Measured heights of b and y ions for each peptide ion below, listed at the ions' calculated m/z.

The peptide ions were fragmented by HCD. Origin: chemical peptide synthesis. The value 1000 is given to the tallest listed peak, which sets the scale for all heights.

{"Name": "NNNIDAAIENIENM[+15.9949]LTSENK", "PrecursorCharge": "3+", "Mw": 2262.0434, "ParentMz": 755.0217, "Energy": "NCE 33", "mzs": [147.113,229.093,261.156,343.136,390.198,456.220,477.230,571.247,578.278,642.284,691.362,713.321,811.391,826.405,838.398,952.440,955.448,1069.491,1081.483,1194.567,1308.610,1437.653], "intensities": [375,842,677,806,186,296,992,95,1000,198,515,569,89,291,274,663,138,128,923,112,154,88], "assignment": ["y1","b2","y2","b3","y3","b4","y4","b5","y5","b6","y6","b7","y14^2","b8","y7","y8","b9","b10","y9","y10","y11","y12"]}

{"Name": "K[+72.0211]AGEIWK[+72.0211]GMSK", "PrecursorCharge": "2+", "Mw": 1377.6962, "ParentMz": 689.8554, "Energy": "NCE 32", "mzs": [147.113,234.145,272.160,286.158,329.182,365.185,379.198,404.705,422.207,458.225,461.247,507.766,571.309,622.323,757.388,808.402,921.486,957.504,1014.525,1050.529,1107.550,1145.566,1178.587], "intensities": [196,332,631,14,372,89,3,2,646,355,55,16,88,438,84,596,375,58,69,142,1000,10,429], "assignment": ["y1","y2","b2","b5^2","b3","y3","b6^2","y6^2","y4","b4","y7^2","b8^2","b5","y5","b6","y6","y7","b7","b8","y8","y9","b9","y10"]}

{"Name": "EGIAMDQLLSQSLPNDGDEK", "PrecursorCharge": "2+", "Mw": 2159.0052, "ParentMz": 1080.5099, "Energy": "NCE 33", "mzs": [147.113,187.071,276.155,300.155,371.193,391.182,448.204,502.233,563.231,617.260,677.274,745.319,774.326,858.403,887.411,971.487,974.443,1058.519,1102.501,1189.533,1302.617,1415.701,1543.760,1658.787,1789.827], "intensities": [33,69,57,128,51,17,173,15,78,20,60,32,1000,62,108,24,156,8,33,242,163,55,12,36,10], "assignment": ["y1","b2","y2","b3","b4","y3","y4","b5","y5","b6","y6","b7","y7","b8","y8","b9","y9","b10","y10","y11","y12","y13","y14","y15","y16"]}

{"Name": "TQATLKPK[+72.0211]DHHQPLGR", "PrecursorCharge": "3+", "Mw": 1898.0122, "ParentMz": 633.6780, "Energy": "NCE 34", "mzs": [175.119,230.114,301.151,354.201,422.730,442.277,570.336,628.828,692.876,707.395,749.418,799.942,835.460,844.454,1256.649], "intensities": [180,881,169,239,354,583,228,1000,464,227,203,306,568,128,626], "assignment": ["y1","b2","b3","y6^2","y7^2","y4","y5","y10^2","y11^2","y6","y12^2","y13^2","y14^2","y7","y10"]}

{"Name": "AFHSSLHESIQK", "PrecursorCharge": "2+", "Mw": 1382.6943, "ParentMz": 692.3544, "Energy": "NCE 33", "mzs": [147.113,275.171,356.172,475.287,498.730,514.772,583.302,656.836,741.389,909.421,941.505,1028.537,1165.596], "intensities": [200,289,472,215,199,150,1000,171,221,149,411,692,168], "assignment": ["y1","y2","b3","y4","b9^2","y9^2","y10^2","y11^2","y6","b8","y8","y9","y10"]}

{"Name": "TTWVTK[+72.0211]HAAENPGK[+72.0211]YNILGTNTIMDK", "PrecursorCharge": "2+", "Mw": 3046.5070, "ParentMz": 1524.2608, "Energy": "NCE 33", "mzs": [147.113,262.140,389.182,393.180,488.250,506.264,589.298,607.312,721.355,822.403,879.424,926.473,992.508,997.510,1068.547,1105.592,1197.590,1219.635,1311.633,1382.698,1423.213,1736.889,1850.932], "intensities": [176,302,140,631,175,304,120,202,319,203,606,550,622,694,477,234,604,146,1000,201,124,326,181], "assignment": ["y1","y2","b3","y3","b4","y4","b5","y5","y6","y7","y8","b7","y9","b8","b9","y10","b10","y11","b11","y12","y24^2","y15","y16"]}

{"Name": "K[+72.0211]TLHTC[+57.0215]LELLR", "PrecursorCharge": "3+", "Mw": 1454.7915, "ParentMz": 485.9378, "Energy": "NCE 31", "mzs": [175.119,276.661,288.203,302.171,322.211,327.184,401.287,415.255,463.742,530.330,552.314,577.821,584.805,643.414,653.362], "intensities": [460,115,220,149,30,88,659,60,20,1000,188,7,8,446,101], "assignment": ["y1","b4^2","y2","b2","y5^2","b5^2","y3","b3","b7^2","y4","b4","y9^2","b9^2","y5","b5"]}

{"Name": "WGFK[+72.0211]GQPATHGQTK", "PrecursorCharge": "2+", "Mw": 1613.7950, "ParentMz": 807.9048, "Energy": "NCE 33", "mzs": [244.108,391.176,433.241,591.293,839.437,1024.517,1224.633], "intensities": [164,125,182,144,1000,470,149], "assignment": ["b2","b3","y4","b4","y8","y10","y11"]}